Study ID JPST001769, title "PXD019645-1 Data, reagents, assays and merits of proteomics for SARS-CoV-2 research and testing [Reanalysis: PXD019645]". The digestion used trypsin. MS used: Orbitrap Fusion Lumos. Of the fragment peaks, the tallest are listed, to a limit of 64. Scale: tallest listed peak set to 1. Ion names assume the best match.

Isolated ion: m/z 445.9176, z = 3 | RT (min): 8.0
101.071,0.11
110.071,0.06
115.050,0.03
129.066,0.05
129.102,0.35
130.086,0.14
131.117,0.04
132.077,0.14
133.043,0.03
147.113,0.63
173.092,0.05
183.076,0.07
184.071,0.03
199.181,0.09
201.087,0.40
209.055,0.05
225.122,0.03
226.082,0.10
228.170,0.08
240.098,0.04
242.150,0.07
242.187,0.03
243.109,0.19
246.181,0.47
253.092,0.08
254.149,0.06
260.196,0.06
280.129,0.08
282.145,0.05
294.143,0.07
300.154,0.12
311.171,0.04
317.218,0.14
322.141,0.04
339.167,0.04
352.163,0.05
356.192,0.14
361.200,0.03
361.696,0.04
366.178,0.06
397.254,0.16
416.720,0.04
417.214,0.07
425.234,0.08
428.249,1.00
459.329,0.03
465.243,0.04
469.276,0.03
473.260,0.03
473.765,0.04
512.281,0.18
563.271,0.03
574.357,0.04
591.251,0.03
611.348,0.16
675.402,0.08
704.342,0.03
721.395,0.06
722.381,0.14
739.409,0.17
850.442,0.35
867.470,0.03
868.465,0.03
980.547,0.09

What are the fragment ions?
147.113 → y1 +K
260.196 → y2 +L
397.254 → y3 +H
512.281 → y4 +D
611.348 → y5 +V
739.409 → y6 +Q
867.470 → y7 +Q
980.547 → y8 +L
243.109 → b2 +NQ
356.192 → b3 +L
469.276 → b4 +L
129.102 → y1-H2O
130.086 → y1-NH3
242.187 → y2-H2O
721.395 → y6-H2O
722.381 → y6-NH3
361.200 → y6-H2O^2
361.696 → y6-NH3^2
850.442 → y7-NH3
425.234 → y7-H2O^2
226.082 → b2-NH3
339.167 → b3-NH3
352.163 → internal-VDH
366.178 → internal-DHL
465.243 → internal-VDHL
101.071 → immonium Q
110.071 → immonium H
868.465 → y7 M+1

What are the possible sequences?
* NQLLQQVDHLK - high

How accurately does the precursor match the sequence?
The calculated value is m/z 445.9175, and the resulting error is +0.2 ppm.

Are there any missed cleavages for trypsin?
Missed sites: 0.

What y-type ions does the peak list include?
y1, y2, y3, y4, y5, y6, y7 and y8.